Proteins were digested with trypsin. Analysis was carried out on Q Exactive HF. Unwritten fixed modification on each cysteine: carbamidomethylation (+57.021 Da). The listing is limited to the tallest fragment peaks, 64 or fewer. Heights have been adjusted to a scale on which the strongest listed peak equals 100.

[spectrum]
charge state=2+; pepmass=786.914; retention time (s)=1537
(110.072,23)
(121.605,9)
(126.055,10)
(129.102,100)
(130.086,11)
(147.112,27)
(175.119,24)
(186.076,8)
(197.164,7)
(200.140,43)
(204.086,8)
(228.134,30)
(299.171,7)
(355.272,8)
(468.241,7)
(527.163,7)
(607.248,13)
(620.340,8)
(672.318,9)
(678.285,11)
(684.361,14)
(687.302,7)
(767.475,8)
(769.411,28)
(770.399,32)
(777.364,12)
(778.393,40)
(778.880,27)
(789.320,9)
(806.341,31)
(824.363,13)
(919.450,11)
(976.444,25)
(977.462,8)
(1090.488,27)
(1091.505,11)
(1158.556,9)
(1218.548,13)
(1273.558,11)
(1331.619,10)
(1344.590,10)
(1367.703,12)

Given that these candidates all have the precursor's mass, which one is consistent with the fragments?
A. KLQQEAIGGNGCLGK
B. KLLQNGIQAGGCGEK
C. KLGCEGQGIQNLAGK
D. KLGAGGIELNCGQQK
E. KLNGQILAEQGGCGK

The answer is KLLQNGIQAGGCGEK, option B.

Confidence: 0.99
Explained peaks: y1-H2O = 129.102, y1-NH3 = 130.086, y1 = 147.112, int. GIQ = 299.171, b3 = 355.272, y6 = 607.248, y7 = 678.285, b7 = 767.475, precursor-NH3 2+ = 778.393, y8-NH3 = 789.320, y8 = 806.341, y10 = 976.444, y11 = 1090.488, y12 = 1218.548, y13 = 1331.619